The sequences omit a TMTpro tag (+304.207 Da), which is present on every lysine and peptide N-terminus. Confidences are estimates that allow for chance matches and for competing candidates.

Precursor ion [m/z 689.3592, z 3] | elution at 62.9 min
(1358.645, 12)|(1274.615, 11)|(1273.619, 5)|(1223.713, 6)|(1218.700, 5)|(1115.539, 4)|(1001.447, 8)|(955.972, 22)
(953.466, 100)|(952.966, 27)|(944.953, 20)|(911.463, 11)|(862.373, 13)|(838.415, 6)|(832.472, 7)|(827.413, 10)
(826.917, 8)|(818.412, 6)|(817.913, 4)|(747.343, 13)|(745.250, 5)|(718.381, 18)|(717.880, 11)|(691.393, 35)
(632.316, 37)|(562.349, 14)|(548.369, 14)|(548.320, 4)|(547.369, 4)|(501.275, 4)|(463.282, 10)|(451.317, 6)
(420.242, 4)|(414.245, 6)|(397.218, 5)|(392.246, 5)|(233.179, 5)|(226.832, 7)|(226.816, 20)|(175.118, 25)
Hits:
* SAVEPFIRDDMSPAAR	0.99
Theoretical neutral mass: 2065.0587 Da
Intensity explained: 46%
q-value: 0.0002
Peak labels:
y1: 175.118
b1: 392.246
y4-NH3: 397.218
y4: 414.245
b2: 463.282
y5: 501.275
b3: 562.349
y6: 632.316
b4: 691.393
b10++: 717.880
b10++ M+1: 718.381
y7: 747.343
b12-H2O++: 817.913
b12-H2O++ M+1: 818.412
b12++: 826.917
b12++ M+1: 827.413
y8: 862.373
y9-NH3: 1001.447
y12-NH3: 1358.645

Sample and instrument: Cleaved with trypsin. Recorded on Orbitrap Fusion Lumos.